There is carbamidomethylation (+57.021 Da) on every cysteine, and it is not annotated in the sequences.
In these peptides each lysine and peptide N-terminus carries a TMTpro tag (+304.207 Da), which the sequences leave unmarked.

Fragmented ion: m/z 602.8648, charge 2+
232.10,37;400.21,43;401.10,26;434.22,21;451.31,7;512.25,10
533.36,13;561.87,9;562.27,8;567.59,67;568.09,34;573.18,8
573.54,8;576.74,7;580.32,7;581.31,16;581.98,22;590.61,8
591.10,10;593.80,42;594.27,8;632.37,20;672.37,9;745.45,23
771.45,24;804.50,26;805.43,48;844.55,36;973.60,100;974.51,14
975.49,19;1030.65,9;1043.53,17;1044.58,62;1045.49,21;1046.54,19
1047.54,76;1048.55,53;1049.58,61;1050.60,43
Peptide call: EVVLVEGR
P(correct): 0.99
Chemical formula: C47[13C]7H94N12[15N]2O16
Monoisotopic mass: 1203.7148 Da
Explained intensity: 33%
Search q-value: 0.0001
Protein match: L-fuco-beta-pyranose dehydrogenase (KY5_5827, A0A291QHC6)
Protein positions: 67-74
Protein's organism: Streptomyces formicae
Observed mass: 1203.715 Da
Stretches of unproven order: none
Annotation: [(232.10, "y2+"), (434.22, "b1+"), (533.36, "b2+"), (573.18, "y5+"), (593.80, "prec-H2O++"), (632.37, "b3+"), (672.37, "y6+"), (745.45, "b4+"), (771.45, "y7+"), (844.55, "b5+"), (973.60, "b6+"), (974.51, "b6+ isotope"), (1030.65, "b7+")]

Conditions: The sample derives from Streptomyces formicae. Sample conditions: material: whole-cell biomass; medium: SFM agar; time: 5 days growth. Digestion of the proteins employed trypsin. Acquisition details: instrument Orbitrap Eclipse, fragmentation CID. Low-resolution MS/MS; allow 0.5 m/z on fragment masses.